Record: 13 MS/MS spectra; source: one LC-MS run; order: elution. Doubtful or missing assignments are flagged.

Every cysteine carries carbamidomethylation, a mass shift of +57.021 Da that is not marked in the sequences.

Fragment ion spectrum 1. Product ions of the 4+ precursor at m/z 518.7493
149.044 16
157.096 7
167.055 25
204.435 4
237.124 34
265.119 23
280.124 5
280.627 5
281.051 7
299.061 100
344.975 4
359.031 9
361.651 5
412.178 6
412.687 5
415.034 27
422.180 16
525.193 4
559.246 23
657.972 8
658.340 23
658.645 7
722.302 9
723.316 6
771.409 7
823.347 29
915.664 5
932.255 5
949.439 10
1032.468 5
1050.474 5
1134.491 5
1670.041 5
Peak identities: 157.096 is b2; 280.124 is y4^2; 280.627 is y4^2 M+1; 361.651 is y5^2; 412.178 is y6^2; 422.180 is y3; 559.246 is y4; 657.972 is y16^3; 722.302 is y5; 823.347 is y6; 949.439 is y15-NH3^2
Peptide: VGSQYRLEDTVTYHCSR as its M+1 isotope
Conf.: 90%
Other candidates: n/a
Theoretical neutral mass: 2069.9589 Da
Precursor neutral mass: 2070.968 Da (M+1 peak)
Order not shown by the fragments: S3-V11, C15-R17

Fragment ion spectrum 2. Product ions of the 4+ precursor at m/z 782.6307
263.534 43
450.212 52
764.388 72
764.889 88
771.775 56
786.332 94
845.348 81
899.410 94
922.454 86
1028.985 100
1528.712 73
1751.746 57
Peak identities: 786.332 is b8; 899.410 is b9; 922.454 is y16^2; 1028.985 is y19^2
Peptide: QVADEGDALVAGGVSQTPSYLSCKSETEVK as its M+2 isotope
Conf.: 60%
Other candidates: n/a
Precursor neutral mass: 3126.494 Da (M+2 peak)

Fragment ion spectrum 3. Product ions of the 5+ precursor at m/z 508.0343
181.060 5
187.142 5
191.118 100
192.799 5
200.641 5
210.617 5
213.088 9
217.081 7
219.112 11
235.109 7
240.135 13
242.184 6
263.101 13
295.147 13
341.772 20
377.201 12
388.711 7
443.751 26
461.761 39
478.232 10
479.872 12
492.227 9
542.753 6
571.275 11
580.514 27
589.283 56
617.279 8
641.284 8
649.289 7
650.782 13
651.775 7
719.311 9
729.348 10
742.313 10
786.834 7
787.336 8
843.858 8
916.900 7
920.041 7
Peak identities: 191.118 is a2; 213.088 is int. PD; 217.081 is int. DT; 219.112 is b2; 235.109 is int. FD-CO; 263.101 is int. FD; 295.147 is y5^2; 377.201 is y3; 479.872 is y12^3; 492.227 is y4; 571.275 is y5-H2O; 589.283 is y5; 649.289 is y16^3; 650.782 is y11^2; 719.311 is y12^2; 916.900 is y15^2
Peptide: AFDEKLFTFHADICTLPDTEK plus a calcium ion in place of two protons (+37.947 Da), site not determined
Conf.: 40%
Other candidates: n/a
Precursor neutral mass: 2535.135 Da

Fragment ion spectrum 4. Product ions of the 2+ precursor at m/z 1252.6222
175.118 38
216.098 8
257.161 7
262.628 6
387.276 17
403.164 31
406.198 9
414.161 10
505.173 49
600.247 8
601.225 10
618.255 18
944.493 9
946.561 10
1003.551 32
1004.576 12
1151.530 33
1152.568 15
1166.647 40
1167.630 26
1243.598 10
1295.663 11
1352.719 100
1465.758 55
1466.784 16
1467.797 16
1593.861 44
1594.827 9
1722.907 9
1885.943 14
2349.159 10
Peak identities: 175.118 is y1; 216.098 is b2; 257.161 is y2-NH3; 387.276 is y3; 403.164 is int. CEL; 406.198 is int. ELY; 505.173 is b4; 600.247 is b5-H2O; 601.225 is b5-NH3; 618.255 is b5; 946.561 is y8; 1003.551 is y9; 1151.530 is b9; 1166.647 is y10; 1243.598 is prec-NH3^2; 1295.663 is y11; 1352.719 is y12; 1465.758 is y13; 1593.861 is y14; 1722.907 is y15; 1885.943 is y16
Peptide: TNCELYEKLGEYGFQNAVLVR as its M+1 isotope
Conf.: 99%
Other candidates: n/a
Theoretical neutral mass: 2502.2213 Da
From protein: Albumin (Alb, P02770)
Taxon: Rattus norvegicus
Precursor neutral mass: 2503.230 Da (M+1 peak)
Order not shown by the fragments: T1-N2, C3-E4, F14-V18, L19-V20

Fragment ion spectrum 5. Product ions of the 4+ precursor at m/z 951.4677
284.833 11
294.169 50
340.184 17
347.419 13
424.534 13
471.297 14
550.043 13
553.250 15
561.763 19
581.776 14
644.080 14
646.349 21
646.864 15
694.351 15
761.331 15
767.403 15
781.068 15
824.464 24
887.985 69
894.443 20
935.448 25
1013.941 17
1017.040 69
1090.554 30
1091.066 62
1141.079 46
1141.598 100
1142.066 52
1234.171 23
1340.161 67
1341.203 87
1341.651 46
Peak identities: 340.184 is int. IEP; 553.250 is b9-NH3^2; 561.763 is b9^2; 646.349 is y11^2; 767.403 is y13^2; 887.985 is y16^2; 1013.941 is b17^2; 1017.040 is y18^2; 1090.554 is y19^2; 1141.079 is y20^2; 1340.161 is y24^2
Peptide: HSADFCYKLPDSVTFEEGALIEPLSVGIYACRR as its M+2 isotope
Conf.: 60%
Other candidates: n/a
Precursor neutral mass: 3801.842 Da (M+2 peak)

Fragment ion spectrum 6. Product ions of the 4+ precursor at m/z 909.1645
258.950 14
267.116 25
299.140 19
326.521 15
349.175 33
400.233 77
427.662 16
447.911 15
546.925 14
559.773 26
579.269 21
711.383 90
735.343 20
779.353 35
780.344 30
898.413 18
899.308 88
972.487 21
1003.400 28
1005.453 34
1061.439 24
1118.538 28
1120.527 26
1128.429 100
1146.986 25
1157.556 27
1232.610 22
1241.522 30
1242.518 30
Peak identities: 349.175 is y3; 559.773 is b9^2; 579.269 is y5; 779.353 is b6; 1005.453 is b8; 1118.538 is b9; 1128.429 is y9; 1241.522 is y10; 1242.518 is y10 M+1
Peptide: HPYFYAPELLYYAEKYNEVLTQCCTESDK as its M+2 isotope
Conf.: 55%
Other candidates: HPYFYAPELLYYAEKYN(+0.98)EVLTQCCTESDK as its M+1 isotope - 35%
Deamidation and a 13C precursor both add about 1 Da.
From protein: Albumin (Alb, P02770)
Taxon: Rattus norvegicus
Precursor neutral mass: 3632.629 Da (M+2 peak)

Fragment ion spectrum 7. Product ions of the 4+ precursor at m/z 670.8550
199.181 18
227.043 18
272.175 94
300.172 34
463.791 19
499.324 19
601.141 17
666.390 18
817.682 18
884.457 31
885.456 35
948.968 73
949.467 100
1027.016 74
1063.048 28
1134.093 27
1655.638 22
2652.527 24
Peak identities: 272.175 is a2; 300.172 is b2; 884.457 is y14^2; 948.968 is y15^2; 949.467 is y15^2 M+1; 1027.016 is y17^2
Peptide: WLLAAAGVEFEEQFLKTRDDLAR as its M+2 isotope
Conf.: 60%
Other candidates: n/a
Precursor neutral mass: 2679.391 Da (M+2 peak)

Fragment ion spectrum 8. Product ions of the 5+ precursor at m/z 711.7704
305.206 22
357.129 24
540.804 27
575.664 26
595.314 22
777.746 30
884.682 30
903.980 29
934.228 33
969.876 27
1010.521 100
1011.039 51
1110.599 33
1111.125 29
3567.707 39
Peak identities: 903.980 is y15^2; 1010.521 is y18^2; 1110.599 is y20^2
Peptide: ELLFSVDNSISQSIGGVILFHETLYQKDSQGK as its M+2 isotope
Conf.: 50%
Other candidates: ELLFSVDN(+0.98)SISQSIGGVILFHETLYQKDSQGK as its M+1 isotope - 5%
Deamidation and a 13C precursor both add about 1 Da.
Precursor neutral mass: 3553.816 Da (M+2 peak)

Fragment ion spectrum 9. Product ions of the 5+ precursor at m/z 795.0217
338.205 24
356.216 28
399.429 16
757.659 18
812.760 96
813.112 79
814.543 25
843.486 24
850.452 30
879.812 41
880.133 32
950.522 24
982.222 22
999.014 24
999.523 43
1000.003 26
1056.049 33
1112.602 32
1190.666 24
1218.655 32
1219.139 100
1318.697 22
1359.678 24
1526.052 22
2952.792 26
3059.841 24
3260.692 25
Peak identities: 338.205 is b3-H2O; 356.216 is b3; 812.760 is y21^3; 850.452 is y22^3; 950.522 is y8; 999.014 is y16^2; 999.523 is y16^2 M+1; 1218.655 is y21^2; 1318.697 is y23^2
Peptide: ELLFSVDNSISQSIGGVILFHETLYQKDSQGKLFR as its M+2 isotope
Conf.: 40%
Other candidates: ELLFSVDNSISQSIGGVILFHETLYQ(+0.98)KDSQGKLFR as its M+1 isotope - 5%; ELLFSVDNSISQSIGGVILFHETLYQKDSQ(+0.98)GKLFR as its M+1 isotope - 5%
Deamidation and a 13C precursor both add about 1 Da.
Precursor neutral mass: 3970.072 Da (M+2 peak)

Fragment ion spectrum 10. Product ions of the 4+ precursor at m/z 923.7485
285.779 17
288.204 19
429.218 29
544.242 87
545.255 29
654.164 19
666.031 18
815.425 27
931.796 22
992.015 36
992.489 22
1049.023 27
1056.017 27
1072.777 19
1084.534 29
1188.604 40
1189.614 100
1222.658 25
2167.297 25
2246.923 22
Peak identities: 288.204 is y2; 992.489 is y19^2; 1049.023 is y20^2; 1084.534 is y21^2; 1188.604 is y33^3; 1189.614 is y23-NH3^2; 1222.658 is y11
Peptide: KLTPFIIQENLNLALN(+0.98)SASAIGCHVVNIGAEDLR
Conf.: 45%
Other candidates: KLTPFIIQENLNLALNSASAIGCHVVNIGAEDLR as its M+1 isotope - 5%
Deamidation and a 13C precursor both add about 1 Da.
Precursor neutral mass: 3690.965 Da

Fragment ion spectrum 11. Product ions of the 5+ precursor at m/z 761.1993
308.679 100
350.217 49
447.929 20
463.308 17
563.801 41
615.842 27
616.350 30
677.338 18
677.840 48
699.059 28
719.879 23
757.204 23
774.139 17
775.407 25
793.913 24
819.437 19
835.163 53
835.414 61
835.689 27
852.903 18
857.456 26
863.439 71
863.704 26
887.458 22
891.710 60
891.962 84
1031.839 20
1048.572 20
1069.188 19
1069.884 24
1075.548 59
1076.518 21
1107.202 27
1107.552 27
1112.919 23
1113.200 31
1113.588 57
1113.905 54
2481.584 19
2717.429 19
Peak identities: 308.679 is y5^2; 350.217 is b3; 447.929 is y11^3; 463.308 is b4; 615.842 is b11^2; 616.350 is y5; 699.059 is y18^3; 719.879 is y12-H2O^2; 757.204 is prec-NH3^5; 775.407 is y21^3; 852.903 is b16^2
Peptide: HVIIIMTDGLHNMGGDPVTVIEDIRDLLDIGRDR as its M+3 isotope
Conf.: 55%
Other candidates: n/a
Precursor neutral mass: 3800.960 Da (M+3 peak)

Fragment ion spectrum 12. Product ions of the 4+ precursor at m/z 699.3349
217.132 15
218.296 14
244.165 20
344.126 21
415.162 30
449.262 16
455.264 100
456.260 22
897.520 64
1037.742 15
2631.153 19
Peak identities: nothing assigned
Peptide: not identified
Precursor neutral mass: 2793.310 Da

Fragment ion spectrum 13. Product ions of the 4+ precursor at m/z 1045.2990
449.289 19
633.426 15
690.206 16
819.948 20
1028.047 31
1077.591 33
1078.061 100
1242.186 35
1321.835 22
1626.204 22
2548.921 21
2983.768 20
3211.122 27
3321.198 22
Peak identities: 819.948 is y16^2; 1028.047 is y20^2; 1077.591 is y21^2
Peptide: VKVFQGNANYAENFIQSIVSTVEPALRQEATLVVGGDGR as its M+1 isotope
Conf.: 55%
Other candidates: n/a
Precursor neutral mass: 4177.167 Da (M+1 peak)

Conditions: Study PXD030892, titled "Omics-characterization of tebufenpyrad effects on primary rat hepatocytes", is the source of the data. The sample was sourced from Rattus norvegicus. The study examines how the pesticide and mitochondrial complex I inhibitor tebufenpyrad affects liver cells using proteomics. Primary rat hepatocytes were exposed for 24 hours to tebufenpyrad or a DMSO solvent control in triplicate, and both cell lysates and culture media (secretome) were analysed. Protease for the digest: trypsin. Source instrument: Q Exactive.